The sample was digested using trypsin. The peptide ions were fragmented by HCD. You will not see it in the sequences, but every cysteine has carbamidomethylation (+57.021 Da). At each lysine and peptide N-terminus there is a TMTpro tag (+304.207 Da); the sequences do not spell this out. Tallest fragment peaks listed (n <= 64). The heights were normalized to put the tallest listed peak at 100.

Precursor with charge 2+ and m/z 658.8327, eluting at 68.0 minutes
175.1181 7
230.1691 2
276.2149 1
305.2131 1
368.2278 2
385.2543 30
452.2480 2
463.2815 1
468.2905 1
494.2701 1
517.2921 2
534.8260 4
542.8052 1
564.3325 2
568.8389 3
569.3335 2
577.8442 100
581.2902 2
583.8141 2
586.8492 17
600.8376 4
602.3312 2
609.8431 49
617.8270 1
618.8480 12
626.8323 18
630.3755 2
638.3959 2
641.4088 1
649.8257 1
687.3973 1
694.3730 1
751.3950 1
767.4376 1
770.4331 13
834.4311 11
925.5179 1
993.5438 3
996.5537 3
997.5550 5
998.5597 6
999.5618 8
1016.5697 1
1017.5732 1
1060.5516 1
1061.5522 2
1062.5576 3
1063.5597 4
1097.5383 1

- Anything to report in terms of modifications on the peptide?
  Yes, the following: oxidation on M1 and phosphorylation on T5.

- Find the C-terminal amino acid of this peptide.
  The residue is arginine (R).

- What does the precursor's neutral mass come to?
  In daltons, 1315.651, from (m/z − 1.00728) × 2.

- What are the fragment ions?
    175.1181 y1
  385.2543 y3
  452.2480 b1
  581.2902 b2
  694.3730 b3
  751.3950 b4
  368.2278 y3-NH3
  468.2905 y4-H3PO4
  638.3959 y6-H3PO4
  767.4376 y7-H3PO4
  517.2921 b2-CH4SO
  630.3755 b3-CH4SO
  687.3973 b4-CH4SO
  834.4311 b5-H3PO4
  609.8431 parent-H3PO4++
  626.8323 parent-CH4SO++
  649.8257 parent-H2O++
  305.2131 intact tag

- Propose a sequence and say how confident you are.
  M(ox)ELGT(ph)PLR [almost certain, 99%]

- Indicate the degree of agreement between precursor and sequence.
  Taking 658.8339 as the calculated m/z, the error equals -1.8 ppm.